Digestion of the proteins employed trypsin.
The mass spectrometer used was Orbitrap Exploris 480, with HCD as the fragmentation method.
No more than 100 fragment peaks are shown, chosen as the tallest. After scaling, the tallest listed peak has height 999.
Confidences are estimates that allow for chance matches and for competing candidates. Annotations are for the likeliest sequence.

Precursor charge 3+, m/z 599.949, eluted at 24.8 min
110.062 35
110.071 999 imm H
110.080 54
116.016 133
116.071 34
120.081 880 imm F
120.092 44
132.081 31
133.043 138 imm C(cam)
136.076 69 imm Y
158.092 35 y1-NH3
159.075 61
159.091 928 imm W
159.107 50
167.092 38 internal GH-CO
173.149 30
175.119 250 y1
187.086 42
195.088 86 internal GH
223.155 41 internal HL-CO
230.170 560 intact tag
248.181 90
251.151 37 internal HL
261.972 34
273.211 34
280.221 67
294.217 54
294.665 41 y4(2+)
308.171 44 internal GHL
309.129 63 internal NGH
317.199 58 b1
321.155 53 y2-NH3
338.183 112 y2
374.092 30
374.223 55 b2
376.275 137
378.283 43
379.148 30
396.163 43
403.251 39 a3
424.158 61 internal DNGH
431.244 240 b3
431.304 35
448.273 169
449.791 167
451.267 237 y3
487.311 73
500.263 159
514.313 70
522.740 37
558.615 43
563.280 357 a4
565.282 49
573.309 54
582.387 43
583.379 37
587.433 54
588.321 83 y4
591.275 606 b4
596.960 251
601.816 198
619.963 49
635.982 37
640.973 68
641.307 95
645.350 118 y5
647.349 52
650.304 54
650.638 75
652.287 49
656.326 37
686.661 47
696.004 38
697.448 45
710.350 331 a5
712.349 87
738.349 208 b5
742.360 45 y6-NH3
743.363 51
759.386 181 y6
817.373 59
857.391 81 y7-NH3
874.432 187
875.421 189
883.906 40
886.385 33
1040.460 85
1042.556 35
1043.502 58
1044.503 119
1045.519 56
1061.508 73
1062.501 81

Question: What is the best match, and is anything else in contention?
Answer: [+229.1629]-SGGC[+57.0215]FWDNGHLYR
Est. probability: 0.99

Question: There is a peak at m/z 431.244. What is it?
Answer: m/z 431.244 represents b3, namely the first 3 residues (SGG), charge 1+.

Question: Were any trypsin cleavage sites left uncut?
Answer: There are none.